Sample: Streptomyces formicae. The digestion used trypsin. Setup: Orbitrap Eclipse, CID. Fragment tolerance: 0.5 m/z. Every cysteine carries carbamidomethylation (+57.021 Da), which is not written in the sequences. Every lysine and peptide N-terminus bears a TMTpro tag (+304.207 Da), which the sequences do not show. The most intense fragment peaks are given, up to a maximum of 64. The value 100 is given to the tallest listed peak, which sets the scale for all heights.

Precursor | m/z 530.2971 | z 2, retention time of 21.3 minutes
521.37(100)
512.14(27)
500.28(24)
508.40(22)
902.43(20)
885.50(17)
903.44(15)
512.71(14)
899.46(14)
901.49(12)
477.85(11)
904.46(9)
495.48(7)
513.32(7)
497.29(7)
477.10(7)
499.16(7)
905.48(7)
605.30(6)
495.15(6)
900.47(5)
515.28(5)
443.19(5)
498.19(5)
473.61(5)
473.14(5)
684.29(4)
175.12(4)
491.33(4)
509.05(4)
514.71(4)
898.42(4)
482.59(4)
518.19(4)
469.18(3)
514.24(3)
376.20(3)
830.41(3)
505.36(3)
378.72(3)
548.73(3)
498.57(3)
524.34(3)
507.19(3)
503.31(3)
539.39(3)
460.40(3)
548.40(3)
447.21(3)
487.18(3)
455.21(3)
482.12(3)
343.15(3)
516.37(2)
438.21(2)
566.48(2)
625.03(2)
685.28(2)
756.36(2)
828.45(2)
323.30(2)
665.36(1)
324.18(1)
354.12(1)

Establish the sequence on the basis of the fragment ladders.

Since the precursor at m/z 530.2971 has charge 2+, its neutral mass is 1058.580 Da.

y fragments, read from the C-terminus, starting with one water and one proton (19.018):
y1 175.12: +156.10 = R
y 512.14: +337.02 = an unresolved gap
y 684.29: +172.15 = tentatively A + T, or D + G, order unknown
Last y -> MH+ (whole peptide): 375.30 = A with the terminal +304.21

Series: b; read from: N-terminus; start: a proton (1.007):
b1 376.20: +375.19 = A with the terminal +304.21
b2 447.21: +71.01 = A
b3 548.40: +101.19 = T
b5 756.36: +207.96 = tentatively A + H, order unknown
b6 885.50: +129.14 = E
From the last b ion up to MH+ less water: 156.08 = R

Together the steps give AAT<207.96>ER, with each open stretch written as its mass.

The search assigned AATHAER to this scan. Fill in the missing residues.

The gap of 207.96 is HA, calculated 208.096.
The peptide's calculated mass is 1058.579 Da.

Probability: 95%
Labelled peaks: 175.12 (y1), 376.20 (b1), 447.21 (b2), 512.14 (y4), 521.37 (precursor-H2O^2+), 548.40 (b3), 684.29 (y6), 756.36 (b5), 885.50 (b6)